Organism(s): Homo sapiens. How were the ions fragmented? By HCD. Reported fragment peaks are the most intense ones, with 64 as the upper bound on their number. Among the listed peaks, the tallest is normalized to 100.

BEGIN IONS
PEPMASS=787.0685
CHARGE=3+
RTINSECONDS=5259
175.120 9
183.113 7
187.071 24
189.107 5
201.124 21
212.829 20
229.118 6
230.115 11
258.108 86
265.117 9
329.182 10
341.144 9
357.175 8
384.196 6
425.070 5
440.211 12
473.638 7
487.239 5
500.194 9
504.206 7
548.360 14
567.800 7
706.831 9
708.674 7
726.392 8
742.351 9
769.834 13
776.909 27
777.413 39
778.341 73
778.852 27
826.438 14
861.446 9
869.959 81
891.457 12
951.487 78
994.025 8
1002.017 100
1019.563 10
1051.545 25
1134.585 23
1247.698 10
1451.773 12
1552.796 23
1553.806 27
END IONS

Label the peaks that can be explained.
y1 = 175.120, y4 = 548.360, y6 = 777.413, y7 = 891.457, y8 = 1019.563, y9 = 1134.585, y9 2+ = 567.800, y10 = 1247.698, y12 = 1451.773, y12 2+ = 726.392, y13 = 1552.796, y13 2+ = 776.909, y14 2+ = 826.438, y15 2+ = 869.959, y16 2+ = 951.487, y17 2+ = 1002.017, y18 2+ = 1051.545, b3 = 258.108, b4 = 357.175, y15-NH3 2+ = 861.446, b5-H2O = 440.211, a3 = 230.115, a4 = 329.182, internal-VT-H2O = 183.113, internal-GE = 187.071, internal-VT = 201.124, internal-EV = 229.118, internal-TY = 265.117, y13 M+1 = 1553.806

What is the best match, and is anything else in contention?
AGEVTYSVTGFLDKNNDLLFR (0.99)